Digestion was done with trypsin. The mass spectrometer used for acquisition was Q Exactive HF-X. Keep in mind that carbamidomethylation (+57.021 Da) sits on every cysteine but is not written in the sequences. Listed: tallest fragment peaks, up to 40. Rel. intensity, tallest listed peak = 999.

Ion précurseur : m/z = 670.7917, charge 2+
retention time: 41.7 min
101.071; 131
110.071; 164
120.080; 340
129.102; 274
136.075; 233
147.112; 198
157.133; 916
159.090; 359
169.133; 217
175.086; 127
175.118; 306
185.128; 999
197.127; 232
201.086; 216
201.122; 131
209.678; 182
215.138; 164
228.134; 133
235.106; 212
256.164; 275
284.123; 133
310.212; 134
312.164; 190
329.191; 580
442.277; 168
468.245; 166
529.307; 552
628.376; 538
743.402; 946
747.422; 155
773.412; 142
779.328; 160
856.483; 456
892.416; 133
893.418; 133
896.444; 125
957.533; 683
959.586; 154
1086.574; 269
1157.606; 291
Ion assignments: y1 at 175.118, y6 at 779.328, y7 at 892.416, a2 at 235.106, imm(F) at 120.080, y7 isotope at 893.418
Leading candidate: DFGELSEEVCR
Conf.: fairly confident
Calculated monoisotopic mass: 1339.5714 Da; Explained intensity: 11%; Observed mass: 1339.569 Da; Residues the ladder does not order: D1-E4, S6-C10